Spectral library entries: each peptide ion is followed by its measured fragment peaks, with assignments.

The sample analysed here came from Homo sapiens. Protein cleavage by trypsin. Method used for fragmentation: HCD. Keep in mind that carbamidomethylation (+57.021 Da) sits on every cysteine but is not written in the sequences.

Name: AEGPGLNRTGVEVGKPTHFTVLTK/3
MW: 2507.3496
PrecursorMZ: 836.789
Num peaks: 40
129.1024 452 y1-H2O
147.1130 272 y1
173.0920 289 a2
186.1237 465 GK internal
201.0881 216 b2
248.1607 470 y2
361.2448 233 y3
522.2975 375 y9++
561.3655 107 y5
591.3033 178 b12++
684.3630 99
716.7212 122
733.3945 109 b15++
751.0983 128 y21+++
751.4271 193 y21+++ isotope
770.0963 366
782.4300 128
813.4432 199
825.1211 110
830.7880 216 precursor-H2O+++
845.4982 129 y7
900.9833 118 b18++
974.5125 157 b19++
975.0336 132
1025.0427 142 b20++
1043.5887 999 y9
1052.5554 128 b11
1074.5775 172 b21++
1075.0717 278 b21++ isotope
1131.1198 270 b22++
1154.6350 185 y22++
1155.1538 280
1181.6122 392 b12
1182.1350 234
1182.5966 250
1228.7070 225 y11
1280.6675 248 b13
1337.6843 230 b14
1465.7866 171 b15
1466.7557 197
Reliability: high, 99%